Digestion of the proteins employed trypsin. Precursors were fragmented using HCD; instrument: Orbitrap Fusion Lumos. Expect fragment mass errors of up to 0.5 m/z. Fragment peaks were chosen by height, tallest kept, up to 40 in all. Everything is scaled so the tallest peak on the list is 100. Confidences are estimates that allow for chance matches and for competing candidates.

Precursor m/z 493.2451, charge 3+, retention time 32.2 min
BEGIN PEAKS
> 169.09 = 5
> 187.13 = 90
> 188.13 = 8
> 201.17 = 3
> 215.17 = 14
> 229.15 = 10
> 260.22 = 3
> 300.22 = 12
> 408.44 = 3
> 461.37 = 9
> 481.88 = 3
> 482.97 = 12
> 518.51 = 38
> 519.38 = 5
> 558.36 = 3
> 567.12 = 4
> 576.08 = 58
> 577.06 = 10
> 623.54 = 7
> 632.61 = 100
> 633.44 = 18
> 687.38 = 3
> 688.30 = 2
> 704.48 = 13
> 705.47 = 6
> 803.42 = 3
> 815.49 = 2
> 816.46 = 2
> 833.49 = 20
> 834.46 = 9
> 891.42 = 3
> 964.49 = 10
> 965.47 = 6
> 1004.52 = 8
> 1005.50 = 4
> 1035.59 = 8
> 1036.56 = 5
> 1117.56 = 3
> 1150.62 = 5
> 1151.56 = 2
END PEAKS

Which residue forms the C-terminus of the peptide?
K (lysine).

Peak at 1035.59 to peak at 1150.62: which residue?
With a residue mass of 115.03, aspartate (D) matches the gap of 115.03.

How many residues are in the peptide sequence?
Residues: 13.

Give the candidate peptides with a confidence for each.
DVLDAMEKDSNIK
Chance of being right: 0.99
Close rivals: none

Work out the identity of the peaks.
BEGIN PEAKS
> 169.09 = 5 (?)
> 187.13 = 90 (a2)
> 188.13 = 8 (?)
> 201.17 = 3 (?)
> 215.17 = 14 (b2)
> 229.15 = 10 (?)
> 260.22 = 3 (y2)
> 300.22 = 12 (a3)
> 408.44 = 3 (y7-H2O(2+))
> 461.37 = 9 (y4)
> 481.88 = 3 (?)
> 482.97 = 12 (y8(2+))
> 518.51 = 38 (y9(2+))
> 519.38 = 5 (?)
> 558.36 = 3 (y5-H2O)
> 567.12 = 4 (?)
> 576.08 = 58 (y10(2+))
> 577.06 = 10 (?)
> 623.54 = 7 (y11-H2O(2+))
> 632.61 = 100 (y11(2+))
> 633.44 = 18 (?)
> 687.38 = 3 (?)
> 688.30 = 2 (?)
> 704.48 = 13 (y6)
> 705.47 = 6 (y6 iso1)
> 803.42 = 3 (?)
> 815.49 = 2 (y7-H2O)
> 816.46 = 2 (?)
> 833.49 = 20 (y7)
> 834.46 = 9 (y7 iso1)
> 891.42 = 3 (?)
> 964.49 = 10 (y8)
> 965.47 = 6 (y8 iso1)
> 1004.52 = 8 (?)
> 1005.50 = 4 (?)
> 1035.59 = 8 (y9)
> 1036.56 = 5 (y9 iso1)
> 1117.56 = 3 (?)
> 1150.62 = 5 (y10)
> 1151.56 = 2 (y10 iso1)
END PEAKS

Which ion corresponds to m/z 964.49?
m/z 964.49: y8, the last 8 residues (MEKDSNIK), charge 1+.